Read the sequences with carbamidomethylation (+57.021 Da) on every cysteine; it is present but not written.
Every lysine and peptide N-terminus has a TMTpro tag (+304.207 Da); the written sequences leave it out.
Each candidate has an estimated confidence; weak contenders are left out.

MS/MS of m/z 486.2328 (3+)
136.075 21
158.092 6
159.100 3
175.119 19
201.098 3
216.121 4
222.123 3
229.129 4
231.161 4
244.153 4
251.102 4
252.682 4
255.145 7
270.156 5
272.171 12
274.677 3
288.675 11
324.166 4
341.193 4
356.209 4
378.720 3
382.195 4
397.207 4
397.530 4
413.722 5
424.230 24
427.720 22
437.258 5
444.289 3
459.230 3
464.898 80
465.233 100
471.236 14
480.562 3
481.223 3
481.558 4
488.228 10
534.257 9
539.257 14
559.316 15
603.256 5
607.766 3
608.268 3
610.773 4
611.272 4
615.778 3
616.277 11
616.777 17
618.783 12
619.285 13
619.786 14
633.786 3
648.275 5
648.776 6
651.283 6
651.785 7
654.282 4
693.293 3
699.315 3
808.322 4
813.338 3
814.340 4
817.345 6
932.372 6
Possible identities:
1. RDYDDM[Oxidation]S[Dehydrated]PR | 0.90
Chemical formula: C54[13C]7H94N16[15N]2O21S | Calculated mass: 1455.6737 Da | Precursor error: +2.0 ppm | Bonds covered: 7 of 8 | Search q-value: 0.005 | Protein: Heterogeneous nuclear ribonucleoprotein K (HNRNPK, P61978) | Residues: 278-286 | Observed mass: 1455.677 Da
Peak labels:
ion	m/z
immonium Y	136.08
y1-NH3	158.09
y1	175.12
b1²⁺	231.16
y2-NH3	255.15
y2	272.17
b2²⁺	288.68
y3-NH3	324.17
y3	341.19
y4-CH4SO	424.23
b4²⁺	427.72
prec-CH4SO³⁺	464.90
prec-CH4SO³⁺ iso1	465.23
y4	488.23
y5-CH4SO	539.26
b2-NH3	559.32
y5	603.26
y6-CH4SO	654.28
y7-CH4SO	817.35
y8-CH4SO	932.37

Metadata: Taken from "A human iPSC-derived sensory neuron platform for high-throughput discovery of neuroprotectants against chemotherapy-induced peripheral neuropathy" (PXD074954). Sample: Homo sapiens. Recorded for this sample: run type: fraction series; extract: Fe-NTA phosphopeptide enrichment; fraction: 17. The protein sample was treated with trypsin for digestion. Instrument and fragmentation method: Orbitrap Ascend, HCD.